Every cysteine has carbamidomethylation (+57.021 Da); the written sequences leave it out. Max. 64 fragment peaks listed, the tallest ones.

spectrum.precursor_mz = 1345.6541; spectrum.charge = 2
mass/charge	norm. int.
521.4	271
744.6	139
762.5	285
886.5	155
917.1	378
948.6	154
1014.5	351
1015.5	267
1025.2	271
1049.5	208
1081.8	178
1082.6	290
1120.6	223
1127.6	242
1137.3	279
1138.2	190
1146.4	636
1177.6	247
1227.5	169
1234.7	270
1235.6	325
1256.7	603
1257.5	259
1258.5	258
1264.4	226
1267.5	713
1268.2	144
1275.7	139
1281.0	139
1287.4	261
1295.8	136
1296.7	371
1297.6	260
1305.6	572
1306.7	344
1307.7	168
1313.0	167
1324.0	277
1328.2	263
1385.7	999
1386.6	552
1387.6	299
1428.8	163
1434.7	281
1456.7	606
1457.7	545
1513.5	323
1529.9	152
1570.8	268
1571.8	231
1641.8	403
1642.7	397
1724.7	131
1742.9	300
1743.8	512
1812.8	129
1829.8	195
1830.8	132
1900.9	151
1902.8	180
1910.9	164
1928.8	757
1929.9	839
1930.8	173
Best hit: [Formyl]-ELEEISERLEEAGGATSVQIEMNK
Match probability: 75%
Lower-ranked matches: other (prob. 25%)
Annotation: 1385.7: b11, 1929.9: b18 13C, 1928.8: b18, 1267.5: y23 2+, 1146.4: y21 2+, 1456.7: b12, 1256.7: b10, 1305.6: y13, 1386.6: b11 13C, 1457.7: b12 13C, 1641.8: b15, 1642.7: b15 13C, 917.1: y17 2+, 1014.5: b8, 1306.7: y13 13C, 1513.5: b13, 1742.9: b16, 762.5: y6, 1434.7: y14, 1025.2: y19 2+, 521.4: y4, 1234.7: y12, 1570.8: b14, 1015.5: b8 13C, 1257.5: b10 13C, 1177.6: y11, 1127.6: b9, 1571.8: b14 13C, 1120.6: y10, 1049.5: y9, 1829.8: b17, 1081.8: y20 2+, 1910.9: b18-H2O, 948.6: y8, 1830.8: b17 13C, 1724.7: b16-H2O, 1812.8: b17-NH3

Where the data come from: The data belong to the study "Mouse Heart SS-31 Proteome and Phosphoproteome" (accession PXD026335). Derived from Mus musculus. Experimental condition: material: heart; extract: phosphopeptide enrichment (Fe-IMAC); method: LTQ Orbitrap Velos, CID ion trap MS/MS. The peptides result from digestion with trypsin. The method of fragmentation was CID. Fragment masses are of low resolution, good to about 0.5 m/z.